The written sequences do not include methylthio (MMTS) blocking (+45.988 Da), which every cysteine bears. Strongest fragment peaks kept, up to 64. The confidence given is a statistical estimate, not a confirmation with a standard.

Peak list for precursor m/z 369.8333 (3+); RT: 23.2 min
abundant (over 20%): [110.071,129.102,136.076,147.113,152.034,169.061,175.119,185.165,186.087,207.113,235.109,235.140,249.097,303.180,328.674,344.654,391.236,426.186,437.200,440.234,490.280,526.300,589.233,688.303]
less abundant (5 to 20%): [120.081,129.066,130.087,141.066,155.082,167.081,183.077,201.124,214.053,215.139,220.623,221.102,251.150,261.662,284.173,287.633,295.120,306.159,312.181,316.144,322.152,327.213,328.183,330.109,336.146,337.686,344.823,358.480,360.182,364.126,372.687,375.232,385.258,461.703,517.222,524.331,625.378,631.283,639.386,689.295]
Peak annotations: y1 +R at 175.12 | y2 +Q at 303.18 | y3 +H at 440.23 | y3++ at 220.62 | y4 +C at 589.23 | y4++ at 295.12 | y5 +V at 688.30 | y5++ at 344.65 | y6++ +Y at 426.19 | y7++ +A at 461.70 | b2 +GQ at 186.09 | y5-NH3++ at 336.15 | y8-NH3++ at 517.22 | b2-NH3 at 169.06 | AY-CO internal at 207.11 | AY internal at 235.11 | immonium H at 110.07 | immonium Y at 136.08
Best match: GQAYVCHQR, 0.99
Modified residues: only the fixed ones; Error: +2.8 ppm; Bond coverage: 7 of 8; Stretches of unproven order: G1-Q2

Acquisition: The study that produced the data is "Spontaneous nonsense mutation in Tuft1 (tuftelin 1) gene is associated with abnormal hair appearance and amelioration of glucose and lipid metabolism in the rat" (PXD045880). Material from Rattus norvegicus was analysed. Peptides were generated by digestion with trypsin. Measured on Orbitrap Exploris 480 (HCD).